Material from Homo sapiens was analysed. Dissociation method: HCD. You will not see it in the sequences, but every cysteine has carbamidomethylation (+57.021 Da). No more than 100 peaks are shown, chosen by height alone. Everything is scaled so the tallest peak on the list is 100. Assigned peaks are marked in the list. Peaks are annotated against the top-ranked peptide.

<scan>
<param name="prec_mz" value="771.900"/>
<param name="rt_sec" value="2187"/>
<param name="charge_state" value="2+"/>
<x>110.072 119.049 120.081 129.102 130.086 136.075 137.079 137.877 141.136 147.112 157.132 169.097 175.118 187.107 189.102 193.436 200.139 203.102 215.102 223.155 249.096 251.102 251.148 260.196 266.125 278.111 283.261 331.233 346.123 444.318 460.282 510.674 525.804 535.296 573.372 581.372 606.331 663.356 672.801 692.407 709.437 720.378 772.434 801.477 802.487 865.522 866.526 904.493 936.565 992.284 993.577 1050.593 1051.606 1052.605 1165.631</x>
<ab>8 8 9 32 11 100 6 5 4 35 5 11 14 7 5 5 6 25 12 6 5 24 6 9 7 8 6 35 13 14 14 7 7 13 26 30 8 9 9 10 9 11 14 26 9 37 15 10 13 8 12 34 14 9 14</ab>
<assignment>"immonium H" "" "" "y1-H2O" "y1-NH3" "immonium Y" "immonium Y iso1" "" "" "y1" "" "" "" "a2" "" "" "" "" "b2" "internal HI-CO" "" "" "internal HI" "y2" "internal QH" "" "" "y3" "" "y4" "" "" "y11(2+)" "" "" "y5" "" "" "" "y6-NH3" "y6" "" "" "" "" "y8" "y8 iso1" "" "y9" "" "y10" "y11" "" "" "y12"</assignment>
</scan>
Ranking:
1. VDYN[+0.9840]GGAGVQHIALK, 90%
Chemical formula: C68H107N19O22
Explained intensity: 58%
Cleavages seen: 12 of 14
Protein match: 4-hydroxyphenylpyruvate dioxygenase (HPD, P32754)
Taxon: Homo sapiens
Neutral mass: 1541.785 Da
Residues whose order the peaks leave open: V1-D2, G8-V9